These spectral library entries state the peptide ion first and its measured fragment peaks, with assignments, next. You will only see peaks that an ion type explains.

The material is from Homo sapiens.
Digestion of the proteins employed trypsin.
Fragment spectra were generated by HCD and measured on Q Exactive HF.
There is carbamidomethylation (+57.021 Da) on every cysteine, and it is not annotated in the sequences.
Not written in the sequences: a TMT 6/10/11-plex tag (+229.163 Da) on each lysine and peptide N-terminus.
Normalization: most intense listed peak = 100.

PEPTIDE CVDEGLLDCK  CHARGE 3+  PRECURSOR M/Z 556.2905
m/z:133.043, rel_int:5, annotation:Imm-C(cam)
m/z:159.076, rel_int:2, annotation:int. EG-CO
m/z:187.071, rel_int:2, annotation:int. EG
m/z:201.123, rel_int:5, annotation:int. LD-CO
m/z:229.118, rel_int:4, annotation:int. LD
m/z:230.170, rel_int:48, annotation:intact tag
m/z:245.077, rel_int:3, annotation:int. DE
m/z:268.657, rel_int:5, annotation:y2 2+
m/z:276.065, rel_int:1, annotation:int. DC
m/z:362.206, rel_int:10, annotation:a1
m/z:376.276, rel_int:43, annotation:y1
m/z:390.201, rel_int:29, annotation:b1
m/z:461.274, rel_int:6, annotation:a2
m/z:489.269, rel_int:17, annotation:b2
m/z:536.306, rel_int:59, annotation:y2
m/z:604.296, rel_int:67, annotation:b3
m/z:633.323, rel_int:7, annotation:y3-H2O
m/z:651.333, rel_int:57, annotation:y3
m/z:705.344, rel_int:7, annotation:a4
m/z:733.338, rel_int:33, annotation:b4
m/z:746.406, rel_int:2, annotation:y4-H2O
m/z:762.364, rel_int:5, annotation:a5
m/z:764.417, rel_int:13, annotation:y4
m/z:772.349, rel_int:2, annotation:b5-H2O
m/z:790.360, rel_int:100, annotation:b5
m/z:875.449, rel_int:24, annotation:a6
m/z:903.444, rel_int:22, annotation:b6
Certainty: 99%

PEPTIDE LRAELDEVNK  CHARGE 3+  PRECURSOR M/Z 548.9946
m/z:229.118, rel_int:6, annotation:int. LD
m/z:230.170, rel_int:86, annotation:intact tag
m/z:245.077, rel_int:5, annotation:int. DE
m/z:250.181, rel_int:12, annotation:b2 2+
m/z:315.259, rel_int:5, annotation:a1
m/z:343.254, rel_int:8, annotation:b1
m/z:350.221, rel_int:30, annotation:b4 2+
m/z:376.275, rel_int:41, annotation:y1
m/z:464.276, rel_int:100, annotation:b6 2+
m/z:473.292, rel_int:14, annotation:y2-NH3
m/z:482.329, rel_int:14, annotation:b2-NH3
m/z:490.318, rel_int:59, annotation:y2
m/z:528.798, rel_int:23, annotation:b7 2+
m/z:553.366, rel_int:21, annotation:b3-NH3
m/z:578.332, rel_int:4, annotation:b8 2+
m/z:589.387, rel_int:22, annotation:y3
m/z:682.408, rel_int:43, annotation:b4-NH3
m/z:699.434, rel_int:8, annotation:b4
m/z:700.416, rel_int:5, annotation:y4-H2O
m/z:718.429, rel_int:18, annotation:y4
m/z:795.491, rel_int:8, annotation:b5-NH3
m/z:833.456, rel_int:12, annotation:y5
m/z:910.518, rel_int:26, annotation:b6-NH3
m/z:927.545, rel_int:44, annotation:b6
m/z:946.540, rel_int:5, annotation:y6
m/z:1028.592, rel_int:6, annotation:a7
m/z:1039.561, rel_int:11, annotation:b7-NH3
m/z:1056.589, rel_int:19, annotation:b7
m/z:1269.697, rel_int:5, annotation:b9
Certainty: 99%

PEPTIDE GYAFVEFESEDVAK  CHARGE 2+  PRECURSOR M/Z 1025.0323
m/z:120.081, rel_int:14, annotation:Imm-F
m/z:136.076, rel_int:7, annotation:Imm-Y
m/z:199.071, rel_int:2, annotation:int. ES-H2O
m/z:217.082, rel_int:2, annotation:int. ES
m/z:219.113, rel_int:3, annotation:int. AF
m/z:219.149, rel_int:2, annotation:int. FV-CO
m/z:229.118, rel_int:3, annotation:int. VE
m/z:230.170, rel_int:100, annotation:intact tag
m/z:235.108, rel_int:3, annotation:int. YA
m/z:247.144, rel_int:2, annotation:int. FV
m/z:249.123, rel_int:4, annotation:int. EF-CO
m/z:259.197, rel_int:11, annotation:a1
m/z:277.118, rel_int:6, annotation:int. EF
m/z:287.192, rel_int:36, annotation:b1
m/z:332.108, rel_int:5, annotation:int. SED
m/z:376.187, rel_int:3, annotation:int. FVE
m/z:376.276, rel_int:49, annotation:y1
m/z:422.260, rel_int:44, annotation:a2
m/z:447.313, rel_int:38, annotation:y2
m/z:450.255, rel_int:60, annotation:b2
m/z:493.297, rel_int:25, annotation:a3
m/z:521.292, rel_int:77, annotation:b3
m/z:546.381, rel_int:40, annotation:y3
m/z:640.366, rel_int:39, annotation:a4
m/z:661.408, rel_int:14, annotation:y4
m/z:668.360, rel_int:80, annotation:b4
m/z:739.434, rel_int:14, annotation:a5
m/z:767.429, rel_int:32, annotation:b5
m/z:790.450, rel_int:5, annotation:y5
m/z:868.477, rel_int:8, annotation:a6
m/z:877.483, rel_int:18, annotation:y6
m/z:896.471, rel_int:46, annotation:b6
m/z:988.512, rel_int:3, annotation:y7-H2O
m/z:1006.525, rel_int:6, annotation:y7
m/z:1015.544, rel_int:6, annotation:a7
m/z:1016.027, rel_int:2, annotation:precursor-H2O 2+
m/z:1043.540, rel_int:10, annotation:b7
m/z:1144.587, rel_int:4, annotation:a8
m/z:1153.594, rel_int:10, annotation:y8
m/z:1172.582, rel_int:10, annotation:b8
m/z:1259.613, rel_int:4, annotation:b9
m/z:1264.624, rel_int:4, annotation:y9-H2O
m/z:1282.638, rel_int:9, annotation:y9
m/z:1381.704, rel_int:5, annotation:y10
m/z:1388.657, rel_int:2, annotation:b10
m/z:1503.684, rel_int:17, annotation:b11
m/z:1528.772, rel_int:3, annotation:y11
m/z:1602.750, rel_int:3, annotation:b12
Certainty: 99%

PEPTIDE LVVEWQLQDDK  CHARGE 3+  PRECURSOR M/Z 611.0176
m/z:159.092, rel_int:74, annotation:Imm-W
m/z:214.155, rel_int:3, annotation:int. QL-CO
m/z:230.170, rel_int:43, annotation:intact tag
m/z:242.150, rel_int:3, annotation:int. QL
m/z:315.145, rel_int:3, annotation:int. WQ
m/z:315.259, rel_int:8, annotation:a1
m/z:343.254, rel_int:26, annotation:b1
m/z:358.692, rel_int:6, annotation:y4-H2O 2+
m/z:376.276, rel_int:45, annotation:y1
m/z:414.328, rel_int:7, annotation:a2
m/z:442.323, rel_int:48, annotation:b2
m/z:491.303, rel_int:24, annotation:y2
m/z:513.396, rel_int:5, annotation:a3
m/z:541.391, rel_int:45, annotation:b3
m/z:606.330, rel_int:28, annotation:y3
m/z:642.438, rel_int:12, annotation:a4
m/z:670.433, rel_int:100, annotation:b4
m/z:716.379, rel_int:5, annotation:y4-H2O
m/z:717.360, rel_int:10, annotation:y4-NH3
m/z:734.388, rel_int:15, annotation:y4
m/z:828.518, rel_int:6, annotation:a5
m/z:847.472, rel_int:13, annotation:y5
m/z:856.513, rel_int:11, annotation:b5
m/z:958.506, rel_int:2, annotation:y6-NH3
m/z:984.572, rel_int:6, annotation:b6
Certainty: 99%

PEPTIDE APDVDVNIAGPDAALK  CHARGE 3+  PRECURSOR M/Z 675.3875
m/z:155.082, rel_int:4, annotation:int. GP
m/z:185.092, rel_int:5, annotation:int. PD-CO
m/z:187.071, rel_int:3, annotation:int. DA
m/z:187.108, rel_int:3, annotation:int. DV-CO
m/z:200.139, rel_int:5, annotation:int. NI-CO
m/z:213.087, rel_int:22, annotation:int. PD
m/z:214.119, rel_int:5, annotation:int. VN
m/z:215.103, rel_int:4, annotation:int. DV
m/z:228.134, rel_int:2, annotation:int. NI
m/z:230.170, rel_int:31, annotation:intact tag
m/z:258.109, rel_int:7, annotation:int. DAA
m/z:270.108, rel_int:12, annotation:int. GPD
m/z:273.212, rel_int:8, annotation:a1
m/z:284.124, rel_int:11, annotation:int. PDA
m/z:301.207, rel_int:22, annotation:b1
m/z:312.155, rel_int:2, annotation:int. PDV
m/z:329.145, rel_int:2, annotation:int. DVN
m/z:341.145, rel_int:5, annotation:int. AGPD
m/z:355.161, rel_int:5, annotation:int. PDAA
m/z:359.249, rel_int:2, annotation:y1-NH3
m/z:376.276, rel_int:47, annotation:y1
m/z:427.183, rel_int:6, annotation:int. PDVD
m/z:489.360, rel_int:37, annotation:y2
m/z:513.287, rel_int:37, annotation:b3
m/z:560.397, rel_int:25, annotation:y3
m/z:612.356, rel_int:14, annotation:b4
m/z:631.434, rel_int:23, annotation:y4
m/z:640.293, rel_int:2, annotation:int. PDVDVN
m/z:727.382, rel_int:100, annotation:b5
m/z:746.462, rel_int:9, annotation:y5
m/z:798.456, rel_int:3, annotation:a6
m/z:826.451, rel_int:19, annotation:b6
m/z:843.514, rel_int:11, annotation:y6
m/z:900.535, rel_int:14, annotation:y7
m/z:912.499, rel_int:7, annotation:a7
m/z:940.494, rel_int:46, annotation:b7
m/z:971.573, rel_int:8, annotation:y8
m/z:1025.584, rel_int:3, annotation:a8
m/z:1053.579, rel_int:4, annotation:b8
m/z:1124.614, rel_int:3, annotation:b9
Certainty: 99%

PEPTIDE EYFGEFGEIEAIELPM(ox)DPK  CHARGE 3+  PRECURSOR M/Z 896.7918
m/z:120.081, rel_int:17, annotation:Imm-F
m/z:136.076, rel_int:1, annotation:Imm-Y
m/z:157.134, rel_int:4, annotation:int. AI-CO
m/z:185.128, rel_int:2, annotation:int. AI
m/z:187.071, rel_int:9, annotation:int. GE
m/z:201.087, rel_int:3, annotation:int. EA
m/z:205.097, rel_int:3, annotation:int. FG
m/z:215.139, rel_int:5, annotation:int. EI-CO
m/z:225.123, rel_int:1, annotation:int. EI-H2O
m/z:230.170, rel_int:11, annotation:intact tag
m/z:243.134, rel_int:11, annotation:int. EI
m/z:245.095, rel_int:4, annotation:int. PM(ox)
m/z:300.156, rel_int:1, annotation:int. GEI
m/z:314.171, rel_int:3, annotation:int. IEA
m/z:331.218, rel_int:2, annotation:a1
m/z:334.140, rel_int:7, annotation:int. FGE
m/z:359.212, rel_int:6, annotation:b1
m/z:360.122, rel_int:4, annotation:int. PM(ox)D
m/z:376.276, rel_int:8, annotation:y1
m/z:384.727, rel_int:2, annotation:y5-CH4SO 2+
m/z:416.725, rel_int:5, annotation:y5 2+
m/z:473.328, rel_int:100, annotation:y2
m/z:494.281, rel_int:2, annotation:a2
m/z:522.276, rel_int:7, annotation:b2
m/z:588.356, rel_int:5, annotation:y3
m/z:641.350, rel_int:2, annotation:a3
m/z:669.345, rel_int:9, annotation:b3
m/z:671.392, rel_int:2, annotation:y4-CH4SO
m/z:726.366, rel_int:6, annotation:b4
m/z:735.391, rel_int:1, annotation:y4
m/z:768.445, rel_int:14, annotation:y5-CH4SO
m/z:827.414, rel_int:5, annotation:a5
m/z:832.443, rel_int:9, annotation:y5
m/z:855.409, rel_int:36, annotation:b5
m/z:881.532, rel_int:1, annotation:y6-CH4SO
m/z:945.526, rel_int:1, annotation:y6
m/z:974.483, rel_int:2, annotation:a6
m/z:1002.477, rel_int:13, annotation:b6
m/z:1059.498, rel_int:11, annotation:b7
m/z:1160.546, rel_int:5, annotation:a8
m/z:1170.532, rel_int:1, annotation:b8-H2O
m/z:1188.541, rel_int:35, annotation:b8
m/z:1301.625, rel_int:3, annotation:b9
m/z:1430.669, rel_int:3, annotation:b10
m/z:1501.705, rel_int:2, annotation:b11
Certainty: 99%